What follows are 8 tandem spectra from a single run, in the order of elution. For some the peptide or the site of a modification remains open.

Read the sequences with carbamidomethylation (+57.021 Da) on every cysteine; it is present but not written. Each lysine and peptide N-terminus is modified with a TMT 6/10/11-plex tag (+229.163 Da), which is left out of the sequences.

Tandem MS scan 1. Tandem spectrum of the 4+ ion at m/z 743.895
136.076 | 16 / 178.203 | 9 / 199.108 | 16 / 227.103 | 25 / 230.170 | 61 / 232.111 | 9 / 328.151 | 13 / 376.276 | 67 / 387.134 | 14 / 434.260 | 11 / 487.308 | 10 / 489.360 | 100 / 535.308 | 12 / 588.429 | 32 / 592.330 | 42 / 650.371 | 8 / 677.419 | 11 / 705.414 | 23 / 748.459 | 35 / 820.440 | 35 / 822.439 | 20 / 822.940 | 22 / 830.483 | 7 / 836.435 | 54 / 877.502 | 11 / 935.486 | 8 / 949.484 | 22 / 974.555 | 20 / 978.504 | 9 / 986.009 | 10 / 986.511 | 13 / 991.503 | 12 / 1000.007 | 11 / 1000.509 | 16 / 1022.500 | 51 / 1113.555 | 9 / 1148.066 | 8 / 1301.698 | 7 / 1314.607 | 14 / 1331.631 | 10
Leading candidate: GFTGIDSDYEKPETPECVLK - 99%
Molecular formula: C124[13C]12H213N26[15N]3O42S | Calculated monoisotopic mass: 2971.5457 Da | Share of listed intensity explained: 85% | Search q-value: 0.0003 | Observed mass: 2971.551 Da | Order taken from the database: G1-F2, S7-D8, Y9-E10, P12-E13
Fragment matches:
136.076 | 16 immonium Y / 178.203 | 9 ? / 199.108 | 16 TP internal / 227.103 | 25 PE internal / 230.170 | 61 intact tag / 232.111 | 9 ? / 328.151 | 13 PET internal / 376.276 | 67 y1 / 387.134 | 14 PEC internal / 434.260 | 11 b2 / 487.308 | 10 EK internal / 489.360 | 100 y2 / 535.308 | 12 b3 / 588.429 | 32 y3 / 592.330 | 42 b4 / 650.371 | 8 YEK internal / 677.419 | 11 a5 / 705.414 | 23 b5 / 748.459 | 35 y4 / 820.440 | 35 b6 / 822.439 | 20 ? / 822.940 | 22 ? / 830.483 | 7 ? / 836.435 | 54 b11(2+) / 877.502 | 11 y5 / 935.486 | 8 ? / 949.484 | 22 b13(2+) / 974.555 | 20 y6 / 978.504 | 9 ? / 986.009 | 10 ? / 986.511 | 13 ? / 991.503 | 12 b14-NH3(2+) / 1000.007 | 11 b14(2+) / 1000.509 | 16 b14(2+) isotope / 1022.500 | 51 b8 / 1113.555 | 9 ? / 1148.066 | 8 ? / 1301.698 | 7 y9 / 1314.607 | 14 b10 / 1331.631 | 10 ?

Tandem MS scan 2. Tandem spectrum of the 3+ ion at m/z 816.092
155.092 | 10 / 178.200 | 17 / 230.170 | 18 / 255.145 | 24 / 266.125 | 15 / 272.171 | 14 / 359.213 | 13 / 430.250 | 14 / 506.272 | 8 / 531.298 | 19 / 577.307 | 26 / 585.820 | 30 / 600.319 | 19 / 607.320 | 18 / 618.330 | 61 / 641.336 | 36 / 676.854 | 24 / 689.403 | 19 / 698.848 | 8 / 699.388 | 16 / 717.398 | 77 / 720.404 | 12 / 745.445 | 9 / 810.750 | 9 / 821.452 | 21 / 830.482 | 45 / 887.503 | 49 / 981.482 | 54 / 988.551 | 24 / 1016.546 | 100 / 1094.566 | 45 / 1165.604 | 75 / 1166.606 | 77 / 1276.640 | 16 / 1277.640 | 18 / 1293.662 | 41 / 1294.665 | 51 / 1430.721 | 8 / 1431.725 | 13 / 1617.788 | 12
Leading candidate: EATSVLGEHQALCTITSFPR - 99%
Molecular formula: C103[13C]4H173N28[15N]O34S | Calculated monoisotopic mass: 2445.2525 Da | Share of listed intensity explained: 92% | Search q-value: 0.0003 | Observed mass: 2445.254 Da | Order taken from the database: S17-F18, P19-R20
Fragment matches:
155.092 | 10 ? / 178.200 | 17 ? / 230.170 | 18 intact tag / 255.145 | 24 y2-NH3 / 266.125 | 15 HQ internal / 272.171 | 14 y2 / 359.213 | 13 b1 / 430.250 | 14 b2 / 506.272 | 8 y4 / 531.298 | 19 b3 / 577.307 | 26 b9(2+) / 585.820 | 30 ? / 600.319 | 19 b4-H2O / 607.320 | 18 y5 / 618.330 | 61 b4 / 641.336 | 36 b10(2+) / 676.854 | 24 b11(2+) / 689.403 | 19 a5 / 698.848 | 8 ? / 699.388 | 16 b5-H2O / 717.398 | 77 b5 / 720.404 | 12 y6 / 745.445 | 9 ? / 810.750 | 9 ? / 821.452 | 21 y7 / 830.482 | 45 b6 / 887.503 | 49 b7 / 981.482 | 54 y8 / 988.551 | 24 a8 / 1016.546 | 100 b8 / 1094.566 | 45 y9 / 1165.604 | 75 y10 / 1166.606 | 77 y10 isotope / 1276.640 | 16 y11-NH3 / 1277.640 | 18 y11-NH3 isotope / 1293.662 | 41 y11 / 1294.665 | 51 y11 isotope / 1430.721 | 8 y12 / 1431.725 | 13 y12 isotope / 1617.788 | 12 ?

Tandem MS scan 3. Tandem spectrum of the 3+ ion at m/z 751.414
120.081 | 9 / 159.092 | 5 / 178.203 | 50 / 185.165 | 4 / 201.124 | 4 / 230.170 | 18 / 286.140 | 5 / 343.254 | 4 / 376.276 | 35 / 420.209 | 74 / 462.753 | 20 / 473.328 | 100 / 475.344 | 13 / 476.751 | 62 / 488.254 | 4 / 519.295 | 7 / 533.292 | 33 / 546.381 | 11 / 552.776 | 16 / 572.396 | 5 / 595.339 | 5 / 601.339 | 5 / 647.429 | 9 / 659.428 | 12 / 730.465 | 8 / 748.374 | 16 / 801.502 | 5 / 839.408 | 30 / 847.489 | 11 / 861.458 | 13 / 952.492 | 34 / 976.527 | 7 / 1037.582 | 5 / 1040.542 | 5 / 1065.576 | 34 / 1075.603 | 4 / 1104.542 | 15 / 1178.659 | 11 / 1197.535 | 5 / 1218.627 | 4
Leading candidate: LEEM(+15.99)INELAVAM(+15.99)TAVK - 99%
Molecular formula: C92[13C]8H172N20[15N]2O31S2 | Calculated monoisotopic mass: 2251.2209 Da | Share of listed intensity explained: 23% | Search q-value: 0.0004 | Observed mass: 2251.220 Da | Order taken from the database: N6-E7, L8-M12
Fragment matches:
120.081 | 9 ? / 159.092 | 5 ? / 178.203 | 50 ? / 185.165 | 4 ? / 201.124 | 4 ? / 230.170 | 18 intact tag / 286.140 | 5 ? / 343.254 | 4 b1 / 376.276 | 35 y1 / 420.209 | 74 ? / 462.753 | 20 ? / 473.328 | 100 ? / 475.344 | 13 y2 / 476.751 | 62 ? / 488.254 | 4 ? / 519.295 | 7 ? / 533.292 | 33 ? / 546.381 | 11 y3 / 552.776 | 16 ? / 572.396 | 5 ? / 595.339 | 5 ? / 601.339 | 5 b3 / 647.429 | 9 y4 / 659.428 | 12 ? / 730.465 | 8 y5-CH4SO / 748.374 | 16 b4 / 801.502 | 5 y6-CH4SO / 839.408 | 30 ? / 847.489 | 11 y6-H2O / 861.458 | 13 b5 / 952.492 | 34 ? / 976.527 | 7 ? / 1037.582 | 5 ? / 1040.542 | 5 b7-CH4SO / 1065.576 | 34 ? / 1075.603 | 4 ? / 1104.542 | 15 b7 / 1178.659 | 11 ? / 1197.535 | 5 ? / 1218.627 | 4 ?

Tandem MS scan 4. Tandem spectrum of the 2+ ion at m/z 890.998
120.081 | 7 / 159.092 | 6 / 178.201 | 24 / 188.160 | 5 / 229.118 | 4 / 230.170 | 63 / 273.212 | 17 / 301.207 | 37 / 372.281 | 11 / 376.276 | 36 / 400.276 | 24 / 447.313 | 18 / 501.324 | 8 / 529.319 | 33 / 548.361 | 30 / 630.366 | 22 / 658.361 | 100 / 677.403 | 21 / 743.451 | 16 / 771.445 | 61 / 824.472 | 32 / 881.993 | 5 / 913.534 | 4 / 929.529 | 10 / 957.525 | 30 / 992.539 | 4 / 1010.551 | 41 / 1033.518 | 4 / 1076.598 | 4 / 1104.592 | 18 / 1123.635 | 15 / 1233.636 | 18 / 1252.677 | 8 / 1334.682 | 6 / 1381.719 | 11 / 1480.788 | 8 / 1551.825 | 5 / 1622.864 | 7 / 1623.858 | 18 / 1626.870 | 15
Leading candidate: AVEEIWFETAK - 99%
Molecular formula: C78[13C]8H131N15[15N]2O23 | Calculated monoisotopic mass: 1779.9813 Da | Share of listed intensity explained: 90% | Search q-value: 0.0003 | Observed mass: 1779.981 Da | Order taken from the database: none
Fragment matches:
120.081 | 7 immonium F / 159.092 | 6 immonium W / 178.201 | 24 ? / 188.160 | 5 ? / 229.118 | 4 VE internal / 230.170 | 63 intact tag / 273.212 | 17 a1 / 301.207 | 37 b1 / 372.281 | 11 a2 / 376.276 | 36 y1 / 400.276 | 24 b2 / 447.313 | 18 y2 / 501.324 | 8 a3 / 529.319 | 33 b3 / 548.361 | 30 y3 / 630.366 | 22 a4 / 658.361 | 100 b4 / 677.403 | 21 y4 / 743.451 | 16 a5 / 771.445 | 61 b5 / 824.472 | 32 y5 / 881.993 | 5 precursor-H2O(2+) / 913.534 | 4 ? / 929.529 | 10 a6 / 957.525 | 30 b6 / 992.539 | 4 y6-H2O / 1010.551 | 41 y6 / 1033.518 | 4 ? / 1076.598 | 4 a7 / 1104.592 | 18 b7 / 1123.635 | 15 y7 / 1233.636 | 18 b8 / 1252.677 | 8 y8 / 1334.682 | 6 b9 / 1381.719 | 11 y9 / 1480.788 | 8 y10 / 1551.825 | 5 ? / 1622.864 | 7 ? / 1623.858 | 18 ? / 1626.870 | 15 ?

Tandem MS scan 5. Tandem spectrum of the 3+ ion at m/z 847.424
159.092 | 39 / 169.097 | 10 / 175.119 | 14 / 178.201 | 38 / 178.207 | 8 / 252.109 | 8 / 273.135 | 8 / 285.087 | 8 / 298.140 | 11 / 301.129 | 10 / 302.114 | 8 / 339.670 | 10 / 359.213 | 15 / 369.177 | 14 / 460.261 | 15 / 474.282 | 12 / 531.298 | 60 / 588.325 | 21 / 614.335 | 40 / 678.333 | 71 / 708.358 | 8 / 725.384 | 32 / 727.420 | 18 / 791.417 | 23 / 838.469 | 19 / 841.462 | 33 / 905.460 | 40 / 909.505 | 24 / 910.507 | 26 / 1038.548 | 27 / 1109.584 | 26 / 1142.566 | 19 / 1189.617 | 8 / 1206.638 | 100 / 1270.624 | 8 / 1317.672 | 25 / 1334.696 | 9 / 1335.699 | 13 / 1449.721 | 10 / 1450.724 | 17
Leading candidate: ETAM(+15.99)INWDQPAEAIHNWIR - 99%
Molecular formula: C110[13C]4H171N30[15N]O33S | Calculated monoisotopic mass: 2539.2481 Da | Share of listed intensity explained: 93% | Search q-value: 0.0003 | Observed mass: 2539.250 Da | Order taken from the database: W17-I18
Fragment matches:
159.092 | 39 immonium W / 169.097 | 10 PA internal / 175.119 | 14 y1 / 178.201 | 38 ? / 178.207 | 8 ? / 252.109 | 8 HN internal / 273.135 | 8 NW-CO internal / 285.087 | 8 ? / 298.140 | 11 PAE internal / 301.129 | 10 NW internal / 302.114 | 8 WD internal / 339.670 | 10 ? / 359.213 | 15 b1 / 369.177 | 14 PAEA internal / 460.261 | 15 b2 / 474.282 | 12 y3 / 531.298 | 60 b3 / 588.325 | 21 y4 / 614.335 | 40 b4-CH4SO / 678.333 | 71 b4 / 708.358 | 8 y5-NH3 / 725.384 | 32 y5 / 727.420 | 18 b5-CH4SO / 791.417 | 23 b5 / 838.469 | 19 y6 / 841.462 | 33 b6-CH4SO / 905.460 | 40 b6 / 909.505 | 24 y7 / 910.507 | 26 y7 isotope / 1038.548 | 27 y8 / 1109.584 | 26 y9 / 1142.566 | 19 b8-CH4SO / 1189.617 | 8 y10-NH3 / 1206.638 | 100 y10 / 1270.624 | 8 precursor(2+) / 1317.672 | 25 y11-NH3 / 1334.696 | 9 y11 / 1335.699 | 13 y11 isotope / 1449.721 | 10 y12 / 1450.724 | 17 y12 isotope

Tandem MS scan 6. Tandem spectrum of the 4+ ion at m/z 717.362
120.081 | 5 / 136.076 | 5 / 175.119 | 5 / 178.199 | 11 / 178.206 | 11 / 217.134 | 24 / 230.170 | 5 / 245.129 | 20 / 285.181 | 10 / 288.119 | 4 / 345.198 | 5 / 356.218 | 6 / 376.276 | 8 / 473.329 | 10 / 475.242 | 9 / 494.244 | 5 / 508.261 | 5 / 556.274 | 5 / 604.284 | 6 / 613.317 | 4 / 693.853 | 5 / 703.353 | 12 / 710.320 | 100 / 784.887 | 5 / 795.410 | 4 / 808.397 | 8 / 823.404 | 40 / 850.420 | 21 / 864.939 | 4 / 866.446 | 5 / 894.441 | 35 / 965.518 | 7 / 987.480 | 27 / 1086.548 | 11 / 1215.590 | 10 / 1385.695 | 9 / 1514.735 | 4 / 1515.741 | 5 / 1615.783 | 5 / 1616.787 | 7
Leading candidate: DYSDLAPFITEGLEVHFVEHYR - 99%
Molecular formula: C130[13C]4H193N30[15N]O39 | Calculated monoisotopic mass: 2865.4176 Da | Share of listed intensity explained: 83% | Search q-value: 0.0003 | Observed mass: 2865.419 Da | Order taken from the database: S3-D4, P7-F8, G12-L13, H20-Y21
Fragment matches:
120.081 | 5 immonium F / 136.076 | 5 immonium Y / 175.119 | 5 y1 / 178.199 | 11 ? / 178.206 | 11 ? / 217.134 | 24 PF-CO internal / 230.170 | 5 intact tag / 245.129 | 20 PF internal / 285.181 | 10 ? / 288.119 | 4 TEG internal / 345.198 | 5 b1 / 356.218 | 6 ? / 376.276 | 8 ? / 473.329 | 10 ? / 475.242 | 9 y3 / 494.244 | 5 y7(2+) / 508.261 | 5 b2 / 556.274 | 5 ? / 604.284 | 6 y4 / 613.317 | 4 ? / 693.853 | 5 ? / 703.353 | 12 y5 / 710.320 | 100 b4 / 784.887 | 5 ? / 795.410 | 4 a5 / 808.397 | 8 y13(2+) / 823.404 | 40 b5 / 850.420 | 21 y6 / 864.939 | 4 y14(2+) / 866.446 | 5 a6 / 894.441 | 35 b6 / 965.518 | 7 ? / 987.480 | 27 y7 / 1086.548 | 11 y8 / 1215.590 | 10 y9 / 1385.695 | 9 y11 / 1514.735 | 4 y12 / 1515.741 | 5 y12 isotope / 1615.783 | 5 y13 / 1616.787 | 7 y13 isotope

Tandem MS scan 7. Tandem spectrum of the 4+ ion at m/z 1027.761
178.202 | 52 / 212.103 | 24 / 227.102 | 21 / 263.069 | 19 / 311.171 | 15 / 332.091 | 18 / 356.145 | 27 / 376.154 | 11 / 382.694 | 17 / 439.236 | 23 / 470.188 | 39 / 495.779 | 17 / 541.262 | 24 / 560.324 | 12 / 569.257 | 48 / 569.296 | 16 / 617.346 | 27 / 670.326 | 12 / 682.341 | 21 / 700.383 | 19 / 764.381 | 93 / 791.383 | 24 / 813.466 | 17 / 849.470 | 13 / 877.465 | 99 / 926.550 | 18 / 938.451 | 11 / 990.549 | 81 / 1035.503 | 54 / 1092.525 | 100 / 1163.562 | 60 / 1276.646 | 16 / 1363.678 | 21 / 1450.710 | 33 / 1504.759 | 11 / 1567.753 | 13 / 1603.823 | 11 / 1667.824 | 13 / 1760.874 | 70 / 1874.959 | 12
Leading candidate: ASATGM(+15.99)IIM(+15.99)DSVEVPEENVLPNVSSLAGPFGCLNTAR - 90%
Molecular formula: C172[13C]4H288N45[15N]O60S3 | Calculated monoisotopic mass: 4107.0166 Da | Share of listed intensity explained: 82% | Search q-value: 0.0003 | Observed mass: 4107.015 Da | Order taken from the database: A1-T4, M9-E13, V14-L20, P21-V23, G31-R37
Fragment matches:
178.202 | 52 ? / 212.103 | 24 PN internal / 227.102 | 21 PE internal / 263.069 | 19 M(+15.99)D internal / 311.171 | 15 PNV internal / 332.091 | 18 ? / 356.145 | 27 PEE internal / 376.154 | 11 IM(+15.99)D internal / 382.694 | 17 ? / 439.236 | 23 ? / 470.188 | 39 PEEN internal / 495.779 | 17 ? / 541.262 | 24 ? / 560.324 | 12 b4 / 569.257 | 48 PEENV internal / 569.296 | 16 ? / 617.346 | 27 b5 / 670.326 | 12 ? / 682.341 | 21 y13(2+) / 700.383 | 19 b6-CH4SO / 764.381 | 93 b6 / 791.383 | 24 y7 / 813.466 | 17 b7-CH4SO / 849.470 | 13 a7 / 877.465 | 99 b7 / 926.550 | 18 b8-CH4SO / 938.451 | 11 y8 / 990.549 | 81 b8 / 1035.503 | 54 y9 / 1092.525 | 100 y10 / 1163.562 | 60 y11 / 1276.646 | 16 y12 / 1363.678 | 21 y13 / 1450.710 | 33 y14 / 1504.759 | 11 ? / 1567.753 | 13 b13 / 1603.823 | 11 ? / 1667.824 | 13 ? / 1760.874 | 70 y17 / 1874.959 | 12 ?

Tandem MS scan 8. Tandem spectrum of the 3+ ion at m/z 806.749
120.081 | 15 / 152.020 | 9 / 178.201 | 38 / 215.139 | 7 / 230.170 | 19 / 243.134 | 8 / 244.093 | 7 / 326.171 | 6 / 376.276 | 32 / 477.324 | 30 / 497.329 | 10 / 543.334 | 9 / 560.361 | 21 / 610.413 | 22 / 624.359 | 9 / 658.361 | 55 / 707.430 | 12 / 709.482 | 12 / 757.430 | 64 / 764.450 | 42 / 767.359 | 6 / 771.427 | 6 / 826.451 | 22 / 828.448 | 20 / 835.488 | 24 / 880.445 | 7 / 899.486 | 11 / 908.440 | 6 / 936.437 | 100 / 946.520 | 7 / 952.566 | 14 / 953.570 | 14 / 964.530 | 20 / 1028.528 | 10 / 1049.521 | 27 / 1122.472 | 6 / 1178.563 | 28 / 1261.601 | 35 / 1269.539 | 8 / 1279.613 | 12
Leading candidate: GPLLVQDVVFTDEMAHFDR - 60%; none of these - 40%
Observed mass: 2417.225 Da
Fragment matches:
120.081 | 15 immonium F / 152.020 | 9 ? / 178.201 | 38 ? / 215.139 | 7 ? / 230.170 | 19 intact tag / 243.134 | 8 ? / 244.093 | 7 ? / 326.171 | 6 ? / 376.276 | 32 ? / 477.324 | 30 ? / 497.329 | 10 b3 / 543.334 | 9 ? / 560.361 | 21 ? / 610.413 | 22 b4 / 624.359 | 9 ? / 658.361 | 55 ? / 707.430 | 12 ? / 709.482 | 12 b5 / 757.430 | 64 ? / 764.450 | 42 ? / 767.359 | 6 ? / 771.427 | 6 ? / 826.451 | 22 ? / 828.448 | 20 ? / 835.488 | 24 ? / 880.445 | 7 ? / 899.486 | 11 ? / 908.440 | 6 ? / 936.437 | 100 ? / 946.520 | 7 ? / 952.566 | 14 b7 / 953.570 | 14 b7 isotope / 964.530 | 20 ? / 1028.528 | 10 ? / 1049.521 | 27 ? / 1122.472 | 6 ? / 1178.563 | 28 ? / 1261.601 | 35 ? / 1269.539 | 8 ? / 1279.613 | 12 ?

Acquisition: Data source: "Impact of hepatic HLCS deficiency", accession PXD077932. The analysed material came from Mus musculus. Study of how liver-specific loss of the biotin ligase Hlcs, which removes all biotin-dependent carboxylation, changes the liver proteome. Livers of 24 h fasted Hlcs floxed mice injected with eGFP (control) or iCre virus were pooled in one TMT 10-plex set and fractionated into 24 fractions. The peptides come from proteins digested with trypsin. Fragmentation by HCD; spectra measured on Orbitrap Fusion Lumos.